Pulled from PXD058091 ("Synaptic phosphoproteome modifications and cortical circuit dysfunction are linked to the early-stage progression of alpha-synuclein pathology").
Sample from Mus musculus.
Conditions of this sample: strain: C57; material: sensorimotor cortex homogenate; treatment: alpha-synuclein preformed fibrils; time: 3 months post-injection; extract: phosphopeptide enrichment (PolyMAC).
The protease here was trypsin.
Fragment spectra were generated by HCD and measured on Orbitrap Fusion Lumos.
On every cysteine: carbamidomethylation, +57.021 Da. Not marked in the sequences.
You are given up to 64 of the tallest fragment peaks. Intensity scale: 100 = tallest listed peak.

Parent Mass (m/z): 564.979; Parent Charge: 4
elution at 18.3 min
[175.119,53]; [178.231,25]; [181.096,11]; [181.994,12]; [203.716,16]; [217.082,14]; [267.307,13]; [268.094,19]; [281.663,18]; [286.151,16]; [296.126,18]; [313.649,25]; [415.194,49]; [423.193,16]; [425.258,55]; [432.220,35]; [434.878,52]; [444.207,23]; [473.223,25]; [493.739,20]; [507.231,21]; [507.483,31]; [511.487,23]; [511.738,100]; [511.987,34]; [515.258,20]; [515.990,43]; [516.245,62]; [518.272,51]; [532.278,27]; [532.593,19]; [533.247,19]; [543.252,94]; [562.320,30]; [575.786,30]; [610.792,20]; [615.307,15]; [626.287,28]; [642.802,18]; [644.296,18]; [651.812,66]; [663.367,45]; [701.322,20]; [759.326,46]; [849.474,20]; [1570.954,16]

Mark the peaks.
175.119 -> y1+ | 425.258 -> y3+ | 562.320 -> y4+ | 281.663 -> y4++ | 663.367 -> y5+ | 849.474 -> y7+ | 518.272 -> y9++ | 575.786 -> y10++ | 286.151 -> b2+ | 415.194 -> b3+ | 543.252 -> b4+ | 644.296 -> b5+ | 759.326 -> b6+ | 626.287 -> b5-H2O+ | 313.649 -> b5-H2O++ | 515.258 -> a4+ | 217.082 -> TD internal

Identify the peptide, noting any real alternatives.
* REEQTDT(ph)S(ph)DGESVTHHIR (95%)

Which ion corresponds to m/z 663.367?
m/z 663.367 is assigned as y5+, that is, the last 5 residues (THHIR), charge 1+.